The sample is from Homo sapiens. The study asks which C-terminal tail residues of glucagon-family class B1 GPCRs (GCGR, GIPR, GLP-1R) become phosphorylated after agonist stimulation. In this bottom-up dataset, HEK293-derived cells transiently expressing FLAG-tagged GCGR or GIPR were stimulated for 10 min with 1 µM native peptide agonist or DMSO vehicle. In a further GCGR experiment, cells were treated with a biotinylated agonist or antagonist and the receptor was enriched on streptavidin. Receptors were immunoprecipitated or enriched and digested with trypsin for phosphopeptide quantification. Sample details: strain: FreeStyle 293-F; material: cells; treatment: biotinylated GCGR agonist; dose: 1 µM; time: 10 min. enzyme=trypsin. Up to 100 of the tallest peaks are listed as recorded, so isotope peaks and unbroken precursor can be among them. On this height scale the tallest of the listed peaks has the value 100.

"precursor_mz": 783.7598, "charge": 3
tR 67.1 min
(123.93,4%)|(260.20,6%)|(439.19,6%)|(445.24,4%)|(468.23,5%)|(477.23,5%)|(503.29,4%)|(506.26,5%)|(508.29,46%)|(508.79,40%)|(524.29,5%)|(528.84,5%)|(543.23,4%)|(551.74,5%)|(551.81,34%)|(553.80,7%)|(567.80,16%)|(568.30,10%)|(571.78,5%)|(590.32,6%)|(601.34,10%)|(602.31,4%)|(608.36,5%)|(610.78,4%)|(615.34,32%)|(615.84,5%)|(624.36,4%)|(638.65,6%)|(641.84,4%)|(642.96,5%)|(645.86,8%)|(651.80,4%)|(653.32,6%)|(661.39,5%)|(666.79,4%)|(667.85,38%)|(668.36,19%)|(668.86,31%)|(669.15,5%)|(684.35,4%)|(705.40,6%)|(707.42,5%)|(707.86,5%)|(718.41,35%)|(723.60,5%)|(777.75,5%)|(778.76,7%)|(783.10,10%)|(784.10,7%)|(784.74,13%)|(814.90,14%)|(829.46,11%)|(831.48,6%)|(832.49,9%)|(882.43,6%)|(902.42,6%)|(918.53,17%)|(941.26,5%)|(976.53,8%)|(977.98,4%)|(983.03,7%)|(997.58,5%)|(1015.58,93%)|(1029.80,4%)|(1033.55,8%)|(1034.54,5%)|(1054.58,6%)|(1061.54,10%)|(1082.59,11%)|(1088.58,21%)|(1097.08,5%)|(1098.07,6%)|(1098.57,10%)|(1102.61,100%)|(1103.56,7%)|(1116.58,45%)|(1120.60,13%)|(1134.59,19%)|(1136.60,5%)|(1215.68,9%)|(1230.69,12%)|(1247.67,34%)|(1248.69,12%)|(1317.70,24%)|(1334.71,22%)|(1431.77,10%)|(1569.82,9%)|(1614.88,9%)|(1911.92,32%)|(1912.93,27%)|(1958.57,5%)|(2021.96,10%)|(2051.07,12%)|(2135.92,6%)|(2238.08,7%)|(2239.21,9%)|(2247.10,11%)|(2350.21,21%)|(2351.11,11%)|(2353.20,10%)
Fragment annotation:
1102.61 → y(11)
1015.58 → y(10)
508.29 → y(10)^2+
1116.58 → b(11)-H2O
508.79 → y(10)^2+ isotope
667.85 → b(13)^2+
718.41 → y(7)
551.81 → y(11)^2+
1247.67 → b(12)
615.34 → b(12)-H2O^2+
1334.71 → b(13)
1134.59 → b(11)
668.36 → b(13)^2+ isotope
918.53 → y(9)
567.80 → b(11)^2+
1248.69 → b(12) isotope
829.46 → b(8)
568.30 → b(11)^2+ isotope
1431.77 → b(14)
1215.68 → y(12)
1033.55 → b(10)
976.53 → b(9)
260.20 → y(2)
777.75 → prec-H2O^3+
615.84 → b(12)-H2O^2+ isotope
608.36 → y(12)^2+
661.39 → y(6)
997.58 → y(10)-H2O
Likeliest peptide: KPAFNLSAFGTLSPSLGNSSILK, 0.99
Mods: none; Precursor error: -7.0 ppm; Organism: Homo sapiens; Measured neutral mass: 2348.258 Da; Order not fixed by the main ion series: K1-A8, S15-L16, N18-I21, L22-K23